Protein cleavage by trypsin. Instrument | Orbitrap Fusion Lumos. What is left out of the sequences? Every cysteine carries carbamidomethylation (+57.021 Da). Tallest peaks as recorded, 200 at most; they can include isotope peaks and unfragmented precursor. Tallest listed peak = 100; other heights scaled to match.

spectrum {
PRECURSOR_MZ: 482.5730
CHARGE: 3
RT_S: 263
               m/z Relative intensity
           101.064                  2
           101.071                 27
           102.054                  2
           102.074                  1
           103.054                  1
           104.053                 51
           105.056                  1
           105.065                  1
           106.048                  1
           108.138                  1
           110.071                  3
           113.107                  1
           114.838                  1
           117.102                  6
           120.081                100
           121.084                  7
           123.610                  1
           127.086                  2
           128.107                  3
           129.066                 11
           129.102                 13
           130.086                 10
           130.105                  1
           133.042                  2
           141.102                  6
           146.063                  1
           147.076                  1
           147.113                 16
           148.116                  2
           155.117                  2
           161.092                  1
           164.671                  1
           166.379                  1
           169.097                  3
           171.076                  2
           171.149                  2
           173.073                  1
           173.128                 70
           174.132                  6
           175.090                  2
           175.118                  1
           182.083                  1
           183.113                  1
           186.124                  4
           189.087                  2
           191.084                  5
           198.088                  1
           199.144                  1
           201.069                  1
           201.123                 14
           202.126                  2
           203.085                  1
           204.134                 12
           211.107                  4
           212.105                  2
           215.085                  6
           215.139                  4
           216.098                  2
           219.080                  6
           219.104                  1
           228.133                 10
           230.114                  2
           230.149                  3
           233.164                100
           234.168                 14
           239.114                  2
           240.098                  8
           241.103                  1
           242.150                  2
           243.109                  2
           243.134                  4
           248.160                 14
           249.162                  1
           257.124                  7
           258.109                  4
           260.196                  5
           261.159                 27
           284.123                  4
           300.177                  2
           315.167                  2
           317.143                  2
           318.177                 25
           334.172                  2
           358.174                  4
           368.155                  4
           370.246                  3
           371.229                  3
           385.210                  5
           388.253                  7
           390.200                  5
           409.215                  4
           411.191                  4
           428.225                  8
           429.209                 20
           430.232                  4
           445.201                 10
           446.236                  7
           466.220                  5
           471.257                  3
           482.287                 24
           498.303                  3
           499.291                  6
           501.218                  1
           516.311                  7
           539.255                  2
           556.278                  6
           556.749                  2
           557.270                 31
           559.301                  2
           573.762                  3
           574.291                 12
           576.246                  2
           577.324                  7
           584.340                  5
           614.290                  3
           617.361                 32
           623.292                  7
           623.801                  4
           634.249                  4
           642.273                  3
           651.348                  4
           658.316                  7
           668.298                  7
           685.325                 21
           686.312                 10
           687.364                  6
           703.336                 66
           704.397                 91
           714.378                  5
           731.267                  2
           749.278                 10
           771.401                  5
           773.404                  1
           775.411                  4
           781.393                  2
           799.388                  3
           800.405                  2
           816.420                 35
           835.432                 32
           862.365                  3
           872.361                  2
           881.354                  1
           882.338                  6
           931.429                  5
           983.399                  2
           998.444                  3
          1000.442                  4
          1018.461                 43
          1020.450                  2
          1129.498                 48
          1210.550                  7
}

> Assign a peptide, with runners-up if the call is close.
TVVQSCGHSLETK, 99%

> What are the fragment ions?
101.07 = imm Q, 102.05 = imm E, 102.07 = imm Q isotope, 110.07 = imm H, 129.10 = y1-H2O, 130.09 = y1-NH3, 130.11 = y1-H2O isotope, 133.04 = imm C(cam), 147.11 = y1, 148.12 = y1 isotope, 173.13 = a2, 174.13 = a2 isotope, 183.11 = b2-H2O, 201.12 = b2, 202.13 = b2 isotope, 230.15 = y2-H2O, 248.16 = y2, 249.16 = y2 isotope, 315.17 = int(VQS), 466.22 = y8 2+, 501.22 = y9-NH3 2+, 573.76 = y10 2+, 577.32 = y5, 614.29 = y11-H2O 2+, 623.29 = y11 2+, 714.38 = y6, 771.40 = y7, 931.43 = y8, 1000.44 = y9-H2O, 1018.46 = y9, 1129.50 = y10-NH3

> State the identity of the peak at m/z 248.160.
Peak m/z 248.160 -> y2: the last 2 residues (TK), charge 1+.